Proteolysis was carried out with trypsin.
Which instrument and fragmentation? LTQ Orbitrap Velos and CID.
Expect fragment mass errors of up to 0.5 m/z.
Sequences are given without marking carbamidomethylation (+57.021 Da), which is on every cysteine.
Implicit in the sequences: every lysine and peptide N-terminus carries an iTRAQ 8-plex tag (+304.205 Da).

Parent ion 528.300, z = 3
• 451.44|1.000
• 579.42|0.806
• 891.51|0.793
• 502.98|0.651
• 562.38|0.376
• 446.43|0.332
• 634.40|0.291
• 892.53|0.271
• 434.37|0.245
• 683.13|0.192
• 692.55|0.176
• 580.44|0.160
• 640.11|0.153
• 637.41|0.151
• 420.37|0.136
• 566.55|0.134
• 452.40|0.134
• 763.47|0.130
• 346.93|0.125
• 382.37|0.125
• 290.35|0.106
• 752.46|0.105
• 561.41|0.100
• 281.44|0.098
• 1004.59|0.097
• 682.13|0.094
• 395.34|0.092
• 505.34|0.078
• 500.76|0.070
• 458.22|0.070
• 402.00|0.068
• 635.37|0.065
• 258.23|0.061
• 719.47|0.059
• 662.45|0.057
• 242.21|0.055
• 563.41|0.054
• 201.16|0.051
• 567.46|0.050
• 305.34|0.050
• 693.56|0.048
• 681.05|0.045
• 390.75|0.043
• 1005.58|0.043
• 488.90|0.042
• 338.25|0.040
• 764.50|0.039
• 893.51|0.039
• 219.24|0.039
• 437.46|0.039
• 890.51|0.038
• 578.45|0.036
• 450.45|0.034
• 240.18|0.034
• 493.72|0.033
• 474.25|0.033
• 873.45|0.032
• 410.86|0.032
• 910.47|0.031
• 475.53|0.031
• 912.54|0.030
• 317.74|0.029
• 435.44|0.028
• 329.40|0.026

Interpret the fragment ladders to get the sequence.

Taking the precursor at m/z 528.300 with its charge of 3+, we get a neutral mass of 1581.878 Da.

Here is the y series, read from the C-terminus and starting from water plus a proton (19.018):
y1 451.44: +432.42 = K(+304.21)
y2 579.42: +127.98 = Q
y3 692.55: +113.13 = L/I
The whole peptide (MH+) lies 890.34 above the last y ion, matching a gap of unknown composition

Starting from a proton (1.007), the b series reads from the N-terminus:
b1 434.37: +433.36 = E with the terminal +304.21
b2 505.34: +70.97 = A
b3 634.40: +129.06 = E
b4 763.47: +129.07 = E
b5 891.51: +128.04 = Q
b6 1004.59: +113.08 = L/I
What is left from the last b ion to MH+ less water: 560.28 = a gap consistent with K(+304.21) + Q

We match the spectrum to EAEEQLQK, calculated mass 1581.882 Da. The mass differences alone cannot distinguish L from I.

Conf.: confident, 99%
Peaks accounted for:
- y1, 451.44
- y2, 579.42
- y2^2, 290.35
- y3, 692.55
- y3^2, 346.93
- y4^2, 410.86
- y5^2, 475.53
- b1, 434.37
- b2, 505.34
- b3, 634.40
- b4, 763.47
- b4^2, 382.37
- b5, 891.51
- b5^2, 446.43
- b6, 1004.59
- b6^2, 502.98
- y2-H2O, 561.41
- y2-NH3, 562.38
- b5-H2O, 873.45
- b1 iso1, 435.44
- y1 iso1, 452.40
- y2-NH3 iso1, 563.41
- y2 iso1, 580.44
- b3 iso1, 635.37
- y3 iso1, 693.56
- b4 iso1, 764.50
- b5 iso1, 892.53
- b6 iso1, 1005.58